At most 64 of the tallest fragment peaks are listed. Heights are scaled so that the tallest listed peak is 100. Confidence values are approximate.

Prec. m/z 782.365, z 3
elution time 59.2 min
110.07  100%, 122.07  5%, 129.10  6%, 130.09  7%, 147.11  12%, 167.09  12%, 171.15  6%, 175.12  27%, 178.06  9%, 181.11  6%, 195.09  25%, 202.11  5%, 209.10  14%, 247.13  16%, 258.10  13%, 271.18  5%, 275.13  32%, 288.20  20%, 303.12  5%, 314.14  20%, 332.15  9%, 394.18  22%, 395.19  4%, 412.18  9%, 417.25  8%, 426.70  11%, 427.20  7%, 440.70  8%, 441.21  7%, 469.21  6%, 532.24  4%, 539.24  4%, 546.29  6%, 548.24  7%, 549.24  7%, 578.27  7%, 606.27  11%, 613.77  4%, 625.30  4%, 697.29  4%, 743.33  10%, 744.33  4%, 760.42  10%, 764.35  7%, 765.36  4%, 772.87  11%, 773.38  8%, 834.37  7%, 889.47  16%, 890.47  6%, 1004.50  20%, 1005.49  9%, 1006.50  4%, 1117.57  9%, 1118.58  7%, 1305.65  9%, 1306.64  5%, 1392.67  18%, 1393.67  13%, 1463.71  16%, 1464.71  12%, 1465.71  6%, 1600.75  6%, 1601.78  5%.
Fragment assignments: no ion series assigned
Sequence: unassigned
Neutral mass: 2344.073 Da

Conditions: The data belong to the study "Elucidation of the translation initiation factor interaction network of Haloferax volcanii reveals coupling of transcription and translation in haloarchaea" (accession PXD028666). The analysed material came from Haloferax volcanii. Nickel-chelating Sepharose affinity eluates dialyzed, trypsin digested, C18 desalted; nanoLC on 50 cm C18 column, Orbitrap Velos Pro, data-dependent CID or HCD MS/MS; Proteome Discoverer SEQUEST search. The sample: material: cytoplasmic extract, nickel affinity eluate; extract: His6-tag co-affinity isolation, tryptic digest. For digestion, trypsin was used. MS instrument: LTQ Orbitrap Velos | fragmentation: HCD. Low-resolution MS/MS; allow 0.5 m/z on fragment masses.